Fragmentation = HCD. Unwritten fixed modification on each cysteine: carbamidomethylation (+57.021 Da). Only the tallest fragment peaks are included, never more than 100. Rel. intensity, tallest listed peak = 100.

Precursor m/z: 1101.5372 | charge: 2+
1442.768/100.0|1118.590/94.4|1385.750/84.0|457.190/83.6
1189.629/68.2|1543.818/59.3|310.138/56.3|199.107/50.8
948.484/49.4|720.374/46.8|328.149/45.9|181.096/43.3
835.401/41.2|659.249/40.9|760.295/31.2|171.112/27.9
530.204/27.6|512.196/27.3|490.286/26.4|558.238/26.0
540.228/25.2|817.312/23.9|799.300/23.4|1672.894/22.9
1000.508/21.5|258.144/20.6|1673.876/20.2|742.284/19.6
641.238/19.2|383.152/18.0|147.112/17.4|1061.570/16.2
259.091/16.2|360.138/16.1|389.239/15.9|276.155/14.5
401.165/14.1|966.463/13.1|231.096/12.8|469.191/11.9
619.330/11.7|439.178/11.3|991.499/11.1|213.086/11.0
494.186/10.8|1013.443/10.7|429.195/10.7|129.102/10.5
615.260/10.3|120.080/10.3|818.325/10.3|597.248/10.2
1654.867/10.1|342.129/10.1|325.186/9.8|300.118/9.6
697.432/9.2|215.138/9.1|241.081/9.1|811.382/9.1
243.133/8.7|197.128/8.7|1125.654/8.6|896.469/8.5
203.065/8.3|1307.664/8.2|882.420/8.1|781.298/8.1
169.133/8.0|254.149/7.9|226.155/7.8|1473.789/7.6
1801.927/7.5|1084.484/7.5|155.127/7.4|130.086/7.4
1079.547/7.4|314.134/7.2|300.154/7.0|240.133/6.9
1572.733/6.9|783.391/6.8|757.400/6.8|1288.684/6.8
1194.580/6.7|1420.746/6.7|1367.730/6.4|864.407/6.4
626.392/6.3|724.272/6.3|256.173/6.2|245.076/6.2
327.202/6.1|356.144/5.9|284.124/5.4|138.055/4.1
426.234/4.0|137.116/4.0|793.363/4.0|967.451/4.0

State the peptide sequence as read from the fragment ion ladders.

A precursor at m/z 1101.5372 with charge 2+ means a neutral mass of 2201.060 Da.

In the y series, reading runs from the C-terminus and begins at water plus a proton (19.018):
y1 147.112: +128.094 = K
y2 276.155: +129.043 = E
y3 389.239: +113.084 = L/I
y4 490.286: +101.047 = T
y5 619.330: +129.044 = E
y6 720.374: +101.044 = T
y7 835.401: +115.027 = D
y8 948.484: +113.083 = L/I
y9 1061.570: +113.086 = L/I
y10 1118.590: +57.020 = G
y11 1189.629: +71.039 = A
y12 1288.684: +99.055 = V
y13 1385.750: +97.066 = P
y14 1442.768: +57.018 = G
y15 1543.818: +101.050 = T
Last y ion to whole peptide (MH+): 658.25 = a stretch of undetermined residues

Take a proton (1.007) as the start and read the b series from the N-terminus:
b2 203.065: +202.058 = maybe A + M, or D + S; order not shown
b3 300.118: +97.053 = P
b4 401.165: +101.047 = T
b5 530.204: +129.039 = E
b6 659.249: +129.045 = E
b7 760.295: +101.046 = T
b8 817.312: +57.017 = G
b10 1013.443: +196.131 = maybe P + V; order not shown
b11 1084.484: +71.041 = A

Reading, N- to C-terminus: <202.058>PTEETGPVAGLLDTETLEK (unresolved stretches are given as masses). Mass does not tell L from I, so L stands for either.

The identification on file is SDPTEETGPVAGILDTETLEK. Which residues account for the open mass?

- SD: calculated 202.059, observed 202.058
Its calculated mass is 2201.059 Da, and the precursor gives 2201.060.

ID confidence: high, 99%
Identified fragments:
147.11 y1
276.16 y2
389.24 y3
490.29 y4
619.33 y5
720.37 y6
835.40 y7
948.48 y8
1061.57 y9
1118.59 y10
1189.63 y11
1288.68 y12
1385.75 y13
1442.77 y14
1543.82 y15
1000.51 y19++
203.07 b2
300.12 b3
401.17 b4
530.20 b5
659.25 b6
760.30 b7
817.31 b8
1013.44 b10
1084.48 b11
129.10 y1-H2O
130.09 y1-NH3
258.14 y2-H2O
1367.73 y13-H2O
991.50 y19-H2O++
383.15 b4-H2O
512.20 b5-H2O
641.24 b6-H2O
742.28 b7-H2O
799.30 b8-H2O
169.13 internal PV-CO
171.11 internal VA
181.10 internal PT-H2O
197.13 internal PV
199.11 internal PT
213.09 internal DP
215.14 internal TL
231.10 internal TE
241.08 internal EE-H2O
243.13 internal LE
254.15 internal GPV
259.09 internal EE
310.14 internal PTE-H2O
314.13 internal DPT
325.19 internal GPVA
328.15 internal PTE
342.13 internal TEE-H2O
360.14 internal TEE
457.19 internal PTEE
558.24 internal PTEET
615.26 internal PTEETG